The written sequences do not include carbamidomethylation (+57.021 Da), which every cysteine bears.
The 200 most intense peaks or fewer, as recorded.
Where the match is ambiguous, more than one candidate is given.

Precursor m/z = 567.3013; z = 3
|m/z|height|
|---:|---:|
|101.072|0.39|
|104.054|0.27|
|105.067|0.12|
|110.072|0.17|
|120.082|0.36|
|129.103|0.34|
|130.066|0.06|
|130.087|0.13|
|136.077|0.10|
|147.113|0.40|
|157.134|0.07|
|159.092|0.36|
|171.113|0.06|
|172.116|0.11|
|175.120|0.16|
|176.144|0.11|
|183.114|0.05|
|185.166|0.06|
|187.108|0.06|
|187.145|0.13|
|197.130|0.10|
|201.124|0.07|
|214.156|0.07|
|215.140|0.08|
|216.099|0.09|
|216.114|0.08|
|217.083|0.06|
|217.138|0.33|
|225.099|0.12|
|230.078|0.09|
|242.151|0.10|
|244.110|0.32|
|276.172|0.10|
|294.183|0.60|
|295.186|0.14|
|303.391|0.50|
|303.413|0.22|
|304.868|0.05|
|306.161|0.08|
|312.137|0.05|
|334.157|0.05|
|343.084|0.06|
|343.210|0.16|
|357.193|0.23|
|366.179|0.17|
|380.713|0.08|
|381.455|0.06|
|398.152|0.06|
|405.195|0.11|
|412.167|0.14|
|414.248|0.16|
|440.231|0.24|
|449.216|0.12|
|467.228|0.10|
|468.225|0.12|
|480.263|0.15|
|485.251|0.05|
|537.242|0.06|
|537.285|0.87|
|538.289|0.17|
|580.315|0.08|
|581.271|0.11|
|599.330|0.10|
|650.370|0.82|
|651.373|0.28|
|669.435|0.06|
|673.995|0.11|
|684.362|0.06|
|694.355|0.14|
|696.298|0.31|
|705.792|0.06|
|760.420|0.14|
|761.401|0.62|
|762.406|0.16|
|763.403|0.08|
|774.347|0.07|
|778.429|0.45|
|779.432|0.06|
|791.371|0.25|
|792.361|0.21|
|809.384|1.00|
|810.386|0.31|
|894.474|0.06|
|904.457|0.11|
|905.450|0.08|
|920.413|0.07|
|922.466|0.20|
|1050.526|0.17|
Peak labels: y1 +K = 147.113, y2 +F = 294.183, y3 +W = 480.263, y4 +G = 537.285, y5 +I = 650.370, y6 +Q = 778.429, b3 +LN[Deamidated]H = 366.179, b4 +T = 467.228, b5 +L = 580.315, b6 +N = 694.355, b7 +D = 809.384, b7++ = 405.195, b8 +L = 922.466, b9 +Q = 1050.526, y1-H2O = 129.103, y1-NH3 = 130.087, y2-H2O = 276.172, y6-NH3 = 761.401, b4-H2O = 449.216, b7-H2O = 791.371, b7-NH3 = 792.361, b8-H2O = 904.457, a2 = 201.124, a8 = 894.474, internal IG = 171.113, internal TL-CO = 187.145, internal TL-H2O = 197.130, internal LQ-CO = 214.156, internal TL = 215.140, internal GW-CO = 216.114, internal ND = 230.078, internal LQ = 242.151, internal GW = 244.110, internal WF-CO = 306.161, internal WF = 334.157, internal IGW = 357.193, internal QIGW = 485.251, immonium Q = 101.072, immonium H = 110.072, immonium F = 120.082, immonium W = 159.092, y2 isotope = 295.186, y4 isotope = 538.289, y5 isotope = 651.373, y6-NH3 isotope = 762.406, y6-NH3 2nd isotope = 763.403, y6 isotope = 779.432, b7 isotope = 810.386
ID: LN[Deamidated]HTLNDLQIGWFK 95%
Mods: deamidation on N2
Formula: C79H118N20O22
Monoisotopic mass: 1698.8730 Da
Cleavages seen: 11 of 13
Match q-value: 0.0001
From protein: Aconitate hydratase, mitochondrial (mAcon1, Q9VIE8)
Taxon: Drosophila melanogaster
Measured neutral mass: 1698.882 Da

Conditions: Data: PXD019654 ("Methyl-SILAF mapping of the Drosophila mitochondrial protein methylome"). The sample is from Drosophila melanogaster. Enzymatic digestion was performed using trypsin. MS2 fragmentation method: HCD.